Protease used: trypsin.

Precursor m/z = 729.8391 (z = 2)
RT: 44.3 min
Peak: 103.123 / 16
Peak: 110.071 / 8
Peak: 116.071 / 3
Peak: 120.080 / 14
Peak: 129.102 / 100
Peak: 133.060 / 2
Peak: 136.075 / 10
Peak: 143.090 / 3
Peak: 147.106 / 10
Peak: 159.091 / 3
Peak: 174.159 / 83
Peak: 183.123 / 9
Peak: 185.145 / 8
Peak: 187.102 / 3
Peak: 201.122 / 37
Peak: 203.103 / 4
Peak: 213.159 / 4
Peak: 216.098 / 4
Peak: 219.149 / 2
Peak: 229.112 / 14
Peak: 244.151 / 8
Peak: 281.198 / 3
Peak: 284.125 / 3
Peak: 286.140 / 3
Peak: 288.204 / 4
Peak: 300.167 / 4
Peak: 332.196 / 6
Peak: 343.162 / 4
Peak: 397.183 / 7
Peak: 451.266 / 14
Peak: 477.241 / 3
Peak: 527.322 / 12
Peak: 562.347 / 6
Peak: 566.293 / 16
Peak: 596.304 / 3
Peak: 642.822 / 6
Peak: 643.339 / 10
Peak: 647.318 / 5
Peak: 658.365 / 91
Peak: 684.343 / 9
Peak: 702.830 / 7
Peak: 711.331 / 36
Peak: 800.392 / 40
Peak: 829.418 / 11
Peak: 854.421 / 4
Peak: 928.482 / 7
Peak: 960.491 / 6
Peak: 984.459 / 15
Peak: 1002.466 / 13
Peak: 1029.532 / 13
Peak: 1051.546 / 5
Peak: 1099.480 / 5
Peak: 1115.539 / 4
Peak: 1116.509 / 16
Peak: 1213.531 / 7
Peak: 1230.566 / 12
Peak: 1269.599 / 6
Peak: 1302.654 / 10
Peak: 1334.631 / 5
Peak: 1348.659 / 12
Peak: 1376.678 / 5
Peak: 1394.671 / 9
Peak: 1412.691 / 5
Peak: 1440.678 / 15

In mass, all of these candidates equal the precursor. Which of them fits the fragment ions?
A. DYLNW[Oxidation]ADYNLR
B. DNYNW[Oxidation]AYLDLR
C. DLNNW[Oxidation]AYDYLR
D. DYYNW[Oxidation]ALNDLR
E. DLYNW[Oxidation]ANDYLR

C.

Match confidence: 0.90
Peak assignments:
* 800.392 = y6
* 201.122 = a2
* 1116.509 = y8
* 566.293 = y4
* 984.459 = y7-H2O
* 451.266 = y3
* 1002.466 = y7
* 136.075 = Y immonium
* 1213.531 = y9-NH3
* 1099.480 = y8-NH3
* 343.162 = b3
* 288.204 = y2
* 159.091 = W immonium